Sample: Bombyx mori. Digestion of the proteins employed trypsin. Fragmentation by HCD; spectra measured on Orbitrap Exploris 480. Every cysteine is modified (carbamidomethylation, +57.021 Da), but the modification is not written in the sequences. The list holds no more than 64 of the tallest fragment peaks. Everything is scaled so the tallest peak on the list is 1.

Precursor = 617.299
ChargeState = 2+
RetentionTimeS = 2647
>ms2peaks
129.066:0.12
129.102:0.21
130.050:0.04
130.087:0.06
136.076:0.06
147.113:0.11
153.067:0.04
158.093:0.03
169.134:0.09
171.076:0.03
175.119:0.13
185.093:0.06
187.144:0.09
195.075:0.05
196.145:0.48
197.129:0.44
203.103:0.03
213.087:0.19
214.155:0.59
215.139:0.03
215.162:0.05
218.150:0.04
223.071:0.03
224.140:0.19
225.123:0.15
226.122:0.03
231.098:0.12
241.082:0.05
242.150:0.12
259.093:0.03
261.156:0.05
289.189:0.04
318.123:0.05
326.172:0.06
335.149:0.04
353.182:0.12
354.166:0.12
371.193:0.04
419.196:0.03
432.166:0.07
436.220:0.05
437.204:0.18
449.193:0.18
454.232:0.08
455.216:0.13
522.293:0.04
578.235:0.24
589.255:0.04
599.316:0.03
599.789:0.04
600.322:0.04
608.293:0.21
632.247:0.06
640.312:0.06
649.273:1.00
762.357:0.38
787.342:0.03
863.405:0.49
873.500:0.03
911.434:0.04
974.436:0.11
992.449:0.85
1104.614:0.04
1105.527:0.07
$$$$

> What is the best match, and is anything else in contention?
QIETIAENCR
Certainty: near certain

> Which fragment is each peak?
158.09 -> y(1)-NH3+; 175.12 -> y(1)+; 187.14 -> internal TI-CO; 197.13 -> internal TI-H2O; 203.10 -> internal ET-CO; 213.09 -> internal ET-H2O; 214.16 -> a(2)+; 215.14 -> internal TI; 224.14 -> b(2)-H2O+; 225.12 -> b(2)-NH3+; 231.10 -> internal ET; 242.15 -> b(2)+; 318.12 -> y(2)-NH3+; 335.15 -> y(2)+; 353.18 -> b(3)-H2O+; 354.17 -> b(3)-NH3+; 371.19 -> b(3)+; 432.17 -> y(3)-NH3+; 449.19 -> y(3)+; 454.23 -> b(4)-H2O+; 455.22 -> b(4)-NH3+; 578.24 -> y(4)+; 608.29 -> prec-H2O++; 632.25 -> y(5)-NH3+; 649.27 -> y(5)+; 762.36 -> y(6)+; 863.41 -> y(7)+; 974.44 -> y(8)-H2O+; 992.45 -> y(8)+; 1105.53 -> y(9)+

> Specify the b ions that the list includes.
b2 and b3.

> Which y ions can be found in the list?
y1, y2, y3, y4, y5, y6, y7, y8 and y9.

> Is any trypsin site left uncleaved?
Count: 0.

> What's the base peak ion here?
mz=649.273; ion=y(5)+; description=the last 5 residues (AENCR), charge 1+